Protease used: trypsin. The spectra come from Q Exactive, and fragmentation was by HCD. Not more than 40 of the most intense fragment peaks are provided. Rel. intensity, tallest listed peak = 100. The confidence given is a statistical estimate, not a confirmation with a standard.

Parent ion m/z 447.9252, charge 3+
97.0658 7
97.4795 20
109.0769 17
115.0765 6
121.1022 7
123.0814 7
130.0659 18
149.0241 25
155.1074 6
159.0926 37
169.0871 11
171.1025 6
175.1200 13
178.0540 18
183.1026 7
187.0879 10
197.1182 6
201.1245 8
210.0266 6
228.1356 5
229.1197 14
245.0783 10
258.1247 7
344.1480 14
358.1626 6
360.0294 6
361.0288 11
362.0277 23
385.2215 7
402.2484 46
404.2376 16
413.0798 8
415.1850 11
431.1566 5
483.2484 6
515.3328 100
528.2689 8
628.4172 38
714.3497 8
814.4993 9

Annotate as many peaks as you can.
175.1200 → y_1 +R
402.2484 → y_3 +NL
515.3328 → y_4 +L
628.4172 → y_5 +L
814.4993 → y_6 +W
229.1197 → b_2 +LD
358.1626 → b_3 +E
528.2689 → b_5 +VA
714.3497 → b_6 +W
385.2215 → y_3-17
201.1245 → a_2
228.1356 → internal-LN
245.0783 → internal-DE
258.1247 → internal-AW
344.1480 → internal-DEV
415.1850 → internal-DEVA
159.0926 → imm. W

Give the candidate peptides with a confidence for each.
{"LDEVAWLLNLR": 0.99}

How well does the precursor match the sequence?
The calculated m/z is 447.9224, so the error is +6.4 ppm.

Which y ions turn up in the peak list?
y1, y3, y4, y5 and y6.

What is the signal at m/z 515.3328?
That peak, m/z 515.3328, is y_4: the last 4 residues (LNLR), charge 1+.